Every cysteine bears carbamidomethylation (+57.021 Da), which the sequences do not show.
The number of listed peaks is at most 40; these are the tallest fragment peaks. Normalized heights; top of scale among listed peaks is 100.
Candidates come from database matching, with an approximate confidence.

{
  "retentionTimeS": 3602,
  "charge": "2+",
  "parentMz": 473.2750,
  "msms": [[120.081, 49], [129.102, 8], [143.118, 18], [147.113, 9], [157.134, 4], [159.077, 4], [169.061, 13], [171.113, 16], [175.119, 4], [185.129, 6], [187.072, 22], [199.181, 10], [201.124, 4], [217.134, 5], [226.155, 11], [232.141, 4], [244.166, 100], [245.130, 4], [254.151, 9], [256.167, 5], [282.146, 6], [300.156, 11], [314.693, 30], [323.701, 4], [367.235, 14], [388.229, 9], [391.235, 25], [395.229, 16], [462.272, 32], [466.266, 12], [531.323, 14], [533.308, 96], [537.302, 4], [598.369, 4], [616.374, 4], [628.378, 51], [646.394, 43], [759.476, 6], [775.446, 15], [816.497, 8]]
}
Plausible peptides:
* EGLLAAFPK (firm)
Explained intensity: 76% | Protein: Coatomer subunit delta (Arcn1, Q5XJY5) | Protein positions: 30-38 | Organism: Mus musculus | Neutral mass: 944.535 Da | Order not fixed by the main ion series: none
What each peak is:
- 244.166: y2
- 533.308: y5
- 120.081: immonium F
- 646.394: y6
- 462.272: y4
- 391.235: y3
- 187.072: b2
- 143.118: internal GL-28
- 395.229: b4-18
- 171.113: internal GL
- 169.061: b2-18
- 466.266: b5-18
- 300.156: b3
- 226.155: y2-18
- 147.113: y1
- 816.497: y8
- 129.102: y1-18
- 282.146: b3-18
- 185.129: internal LA
- 759.476: y7
- 256.167: internal LAA
- 217.134: internal FP-28
- 245.130: internal FP
- 537.302: b6-18
- 159.077: a2
- 323.701: y6^2
- 157.134: internal LA-28

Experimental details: This sample is of Mus musculus origin. Experimental condition: material: primary myoblasts; genotype: floxed control (Tnf flox); time: 2 days differentiation; extract: cytoplasmic protein fraction. The digestion used trypsin. Tandem mass spectra were obtained on Orbitrap Exploris 480 by means of HCD fragmentation.